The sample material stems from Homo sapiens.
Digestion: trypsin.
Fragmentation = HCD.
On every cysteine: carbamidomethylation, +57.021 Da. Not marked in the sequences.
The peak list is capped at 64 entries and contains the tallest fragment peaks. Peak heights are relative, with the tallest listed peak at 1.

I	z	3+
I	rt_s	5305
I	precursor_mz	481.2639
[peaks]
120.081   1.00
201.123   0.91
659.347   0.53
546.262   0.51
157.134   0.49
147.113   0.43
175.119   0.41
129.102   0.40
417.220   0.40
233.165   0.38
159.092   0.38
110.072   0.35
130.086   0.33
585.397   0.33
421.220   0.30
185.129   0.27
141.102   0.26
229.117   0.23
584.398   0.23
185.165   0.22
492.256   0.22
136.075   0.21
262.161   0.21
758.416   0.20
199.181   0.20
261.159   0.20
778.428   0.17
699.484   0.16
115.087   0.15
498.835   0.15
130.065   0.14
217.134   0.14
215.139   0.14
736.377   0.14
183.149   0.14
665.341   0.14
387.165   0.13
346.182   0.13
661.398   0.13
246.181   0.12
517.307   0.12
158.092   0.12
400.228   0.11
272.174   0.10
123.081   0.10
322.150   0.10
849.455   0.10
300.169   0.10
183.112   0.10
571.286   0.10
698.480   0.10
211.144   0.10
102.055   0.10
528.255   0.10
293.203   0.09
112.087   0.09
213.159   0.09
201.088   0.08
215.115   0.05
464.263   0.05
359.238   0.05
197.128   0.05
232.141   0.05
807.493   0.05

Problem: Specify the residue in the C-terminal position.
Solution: R = arginine.

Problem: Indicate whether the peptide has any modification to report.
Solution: No.

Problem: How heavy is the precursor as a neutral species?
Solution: Mass (neutral) 1440.770 Da, computed as (m/z − 1.00728) × 3.

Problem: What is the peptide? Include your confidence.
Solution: ALAEWLVLEANGR (0.99)

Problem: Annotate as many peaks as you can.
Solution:
659.347,y6
546.262,y5
157.134,a2
175.119,y1
417.220,y4
159.092,imm. W
185.129,b2
758.416,y7
387.165,internal AEW
346.182,y3
158.092,y1-NH3
571.286,b5
102.055,imm. E
528.255,y5-H2O
112.087,imm. R-NH3
215.115,y2-NH3
232.141,y2

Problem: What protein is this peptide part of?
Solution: 3 beta-hydroxysteroid dehydrogenase type 7 (HSD3B7, Q9H2F3), residues 164 to 176.

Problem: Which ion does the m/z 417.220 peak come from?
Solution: Assignment for m/z 417.220: y4, i.e. the last 4 residues (ANGR), charge 1+.

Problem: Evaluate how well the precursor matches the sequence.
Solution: The theoretical m/z is 481.2648, which gives an error of -1.8 ppm.

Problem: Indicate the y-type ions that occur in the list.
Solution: y1, y2, y3, y4, y5, y6 and y7.